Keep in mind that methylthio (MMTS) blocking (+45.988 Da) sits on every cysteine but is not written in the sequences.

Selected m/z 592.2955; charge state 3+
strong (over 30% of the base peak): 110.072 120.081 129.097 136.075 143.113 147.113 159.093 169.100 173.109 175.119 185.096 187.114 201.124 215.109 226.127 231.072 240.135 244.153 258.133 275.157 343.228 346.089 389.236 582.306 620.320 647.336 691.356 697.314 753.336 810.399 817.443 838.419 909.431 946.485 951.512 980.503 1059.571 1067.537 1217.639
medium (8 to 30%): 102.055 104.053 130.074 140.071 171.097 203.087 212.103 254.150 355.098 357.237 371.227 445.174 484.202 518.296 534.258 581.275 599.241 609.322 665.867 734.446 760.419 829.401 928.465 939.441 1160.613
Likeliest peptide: VDDDLGTIEGLEENKK
Conf.: secure, 99%
Precursor mass error: +0.8 ppm
Cleavages seen: 11 of 15
Order not fixed by the main ion series: E13-K15
Ion assignments: imm(E) at 102.055 | y1 at 147.113 | y4 at 518.296 | y11²⁺ at 609.322 | y5 at 647.336 | y12²⁺ at 665.867 | y6 at 760.419 | y7 at 817.443 | b8 at 829.401 | y15²⁺ at 838.419 | y8-H2O at 928.465 | y8 at 946.485 | y9 at 1059.571 | y10 at 1160.613 | y11 at 1217.639
Another precursor seems to contribute: ISGLIYEETR (2+, m/z 590.81): y1 at 175.119 | b2 at 201.124 | b4 at 371.227 | y5 at 697.314 | y6 at 810.399 | y8 at 980.503 | y9 at 1067.537

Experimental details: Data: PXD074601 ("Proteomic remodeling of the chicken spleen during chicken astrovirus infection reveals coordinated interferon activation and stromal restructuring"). The analysed material came from Gallus gallus. Sample conditions: strain: specific-pathogen-free White Leghorn; material: spleen; time: 4 days post-infection. Digestion protease: trypsin. Acquisition instrument: Q Exactive.